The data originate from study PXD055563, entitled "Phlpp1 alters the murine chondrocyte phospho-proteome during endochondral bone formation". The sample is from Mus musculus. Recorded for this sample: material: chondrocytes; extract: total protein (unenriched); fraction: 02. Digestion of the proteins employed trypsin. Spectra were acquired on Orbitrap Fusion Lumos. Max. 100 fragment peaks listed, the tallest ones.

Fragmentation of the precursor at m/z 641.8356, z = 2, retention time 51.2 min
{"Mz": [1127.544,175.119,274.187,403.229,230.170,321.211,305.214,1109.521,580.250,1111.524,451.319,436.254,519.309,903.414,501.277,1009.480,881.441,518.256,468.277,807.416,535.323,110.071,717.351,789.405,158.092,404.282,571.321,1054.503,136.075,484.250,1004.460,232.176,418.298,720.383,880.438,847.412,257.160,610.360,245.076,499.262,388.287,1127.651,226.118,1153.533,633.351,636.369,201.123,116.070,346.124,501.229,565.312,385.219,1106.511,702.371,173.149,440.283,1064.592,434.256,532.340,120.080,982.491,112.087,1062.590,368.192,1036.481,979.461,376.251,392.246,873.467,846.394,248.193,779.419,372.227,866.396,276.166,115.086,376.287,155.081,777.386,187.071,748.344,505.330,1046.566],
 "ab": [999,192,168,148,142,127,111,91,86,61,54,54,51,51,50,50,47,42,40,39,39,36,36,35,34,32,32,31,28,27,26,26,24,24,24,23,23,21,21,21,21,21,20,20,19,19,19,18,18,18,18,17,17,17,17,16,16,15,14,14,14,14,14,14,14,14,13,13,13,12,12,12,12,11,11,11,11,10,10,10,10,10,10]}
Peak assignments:
175.119,y1 +R
274.187,y2 +V
403.229,y3 +E
518.256,y4 +D
748.344,y6 +TE
847.412,y7 +V
436.254,b1 +(tmtpro)-M
535.323,b2 +V
636.369,b3 +T
880.438,b5 +ED
1009.480,b6 +E
158.092,y1-NH3
257.160,y2-NH3
385.219,y3-H2O
501.229,y4-NH3
346.124,int(TED)
112.087,immonium R-NH3
305.214,whole tag
Best candidate: (tmtpro)-MVTEDEVR
Confidence: 99%
Modified residues: a TMTpro tag on the N-terminus | Theoretical neutral mass: 1281.6559 Da | Share of listed intensity explained: 26% | Cleavages seen: 7 of 7 | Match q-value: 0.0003 | Protein match: Large ribosomal subunit protein mL39 (Mrpl39, Q9JKF7) | Position in protein: 320-327 | Protein's organism: Mus musculus